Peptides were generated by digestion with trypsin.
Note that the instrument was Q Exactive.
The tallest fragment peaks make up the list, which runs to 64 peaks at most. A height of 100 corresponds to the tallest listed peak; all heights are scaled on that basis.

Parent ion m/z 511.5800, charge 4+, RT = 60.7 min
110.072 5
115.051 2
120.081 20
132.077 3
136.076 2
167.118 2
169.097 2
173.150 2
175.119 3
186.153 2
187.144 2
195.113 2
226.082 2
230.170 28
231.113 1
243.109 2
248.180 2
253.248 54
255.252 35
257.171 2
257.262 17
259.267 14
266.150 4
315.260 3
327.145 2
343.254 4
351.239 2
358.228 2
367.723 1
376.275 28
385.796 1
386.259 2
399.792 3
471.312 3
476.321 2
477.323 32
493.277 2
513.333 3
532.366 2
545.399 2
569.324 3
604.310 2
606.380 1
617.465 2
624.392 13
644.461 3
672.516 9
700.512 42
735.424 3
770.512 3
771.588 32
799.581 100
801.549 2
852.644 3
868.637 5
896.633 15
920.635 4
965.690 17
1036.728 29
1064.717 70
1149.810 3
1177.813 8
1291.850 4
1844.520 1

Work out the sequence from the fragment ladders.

The precursor sits at m/z 511.5800 with charge 4+, so the neutral mass is 2042.291 Da.

We read the y series from the C-terminus, starting from water plus a proton (19.018):
y1 376.275: +357.257 = K(+229.16)
y2 477.323: +101.048 = T
y3 624.392: +147.069 = F
From the final y ion to the full peptide (MH+): 1418.91 = a gap that this step does not resolve

In the b series, reading runs from the N-terminus and begins at a proton (1.007):
b1 343.254: +342.247 = L/I with the terminal +229.16
b2 700.512: +357.258 = K(+229.16)
b3 799.581: +99.069 = V
b4 896.633: +97.052 = P
b6 1064.717: +168.084 = perhaps A + P (order unknown)
b7 1177.813: +113.096 = L/I
b8 1291.850: +114.037 = N

Between the cleavages of b 1291.850 and y 624.392, by the precursor mass: 128.06 = Q

Combined: [+229.1629]-LK[+229.1629]VP(168.084 Da)LNQFTK[+229.1629]. These steps give only the mass of each gap. Mass does not tell L from I, so L stands for either.

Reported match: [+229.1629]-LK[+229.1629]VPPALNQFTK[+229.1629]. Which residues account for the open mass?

The gap of 168.084 is PA, calculated 168.090.
Whole peptide: calculated 2042.286 Da, measured 2042.291.

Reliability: confident, 99%
Peaks accounted for: 376.275 [y1 +K[+229.1629]], 477.323 [y2 +T], 624.392 [y3 +F], 343.254 [b1 +[+229.1629]-L], 700.512 [b2 +K[+229.1629]], 799.581 [b3 +V], 896.633 [b4 +P], 1064.717 [b6 +PA], 1177.813 [b7 +L], 1291.850 [b8 +N], 606.380 [y3-H2O], 735.424 [y4-NH3], 367.723 [y4-H2O^2], 315.260 [a1], 672.516 [a2], 771.588 [a3], 868.637 [a4], 1036.728 [a6], 1149.810 [a7], 167.118 [int. PP-CO], 169.097 [int. PA], 195.113 [int. PP], 243.109 [int. NQ], 266.150 [int. PPA], 493.277 [int. PPALN], 120.081 [imm F], 230.170 [intact tag]